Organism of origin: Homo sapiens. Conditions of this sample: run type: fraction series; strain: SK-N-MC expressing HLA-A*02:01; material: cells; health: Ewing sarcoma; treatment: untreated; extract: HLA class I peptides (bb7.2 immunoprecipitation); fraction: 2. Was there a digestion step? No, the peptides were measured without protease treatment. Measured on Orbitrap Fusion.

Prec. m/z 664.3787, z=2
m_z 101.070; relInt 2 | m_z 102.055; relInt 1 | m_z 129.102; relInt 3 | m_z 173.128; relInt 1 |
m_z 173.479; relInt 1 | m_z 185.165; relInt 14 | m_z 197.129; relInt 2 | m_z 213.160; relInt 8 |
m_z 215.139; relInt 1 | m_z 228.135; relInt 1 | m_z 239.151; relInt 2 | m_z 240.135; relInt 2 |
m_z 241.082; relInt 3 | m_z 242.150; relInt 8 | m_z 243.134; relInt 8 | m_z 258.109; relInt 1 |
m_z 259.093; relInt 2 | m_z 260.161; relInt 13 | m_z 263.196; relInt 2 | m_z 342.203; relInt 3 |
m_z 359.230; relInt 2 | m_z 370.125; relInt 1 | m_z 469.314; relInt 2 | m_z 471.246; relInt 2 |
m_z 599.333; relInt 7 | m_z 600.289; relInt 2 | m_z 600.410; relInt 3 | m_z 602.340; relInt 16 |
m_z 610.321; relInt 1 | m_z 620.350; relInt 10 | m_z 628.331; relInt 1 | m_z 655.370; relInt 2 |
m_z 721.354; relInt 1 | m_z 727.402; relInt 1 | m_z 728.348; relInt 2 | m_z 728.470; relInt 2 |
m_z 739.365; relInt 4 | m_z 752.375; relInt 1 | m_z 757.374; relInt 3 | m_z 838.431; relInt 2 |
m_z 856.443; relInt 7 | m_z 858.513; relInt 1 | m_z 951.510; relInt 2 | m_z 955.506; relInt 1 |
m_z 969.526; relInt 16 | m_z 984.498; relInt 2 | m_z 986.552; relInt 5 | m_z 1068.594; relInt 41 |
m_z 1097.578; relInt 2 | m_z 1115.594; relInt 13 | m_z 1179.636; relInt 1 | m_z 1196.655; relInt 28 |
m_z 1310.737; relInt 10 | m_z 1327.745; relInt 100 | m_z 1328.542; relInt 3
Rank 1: VLEEEQKLVQL
Posterior probability: 99%
Elemental formula: C59H102N14O20; Theoretical neutral mass: 1326.7395 Da; Intensity explained: 79%; Bond coverage: 9 of 10; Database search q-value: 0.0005; Organism: Homo sapiens; Precursor neutral mass: 1326.743 Da; Stretches of unproven order: V1-L2
Peak annotations: y2 (260.161), y3 (359.230), y5 (600.410), y6 (728.470), y8 (986.552), y9 (1115.594), b2 (213.160), b3 (342.203), b4 (471.246), b5 (600.289), b6 (728.348), b7 (856.443), b8 (969.526), b9 (1068.594), b10 (1196.655), y2-H2O (242.150), y2-NH3 (243.134), y9-H2O (1097.578), b7-H2O (838.431), b8-H2O (951.510), b10-NH3 (1179.636), a2 (185.165), prec-H2O++ (655.370), prec (1327.745), internal VQ (228.135), internal EE-H2O (241.082), internal EQ (258.109), internal EE (259.093), internal QKLV (469.314), imm Q (101.070), imm E (102.055)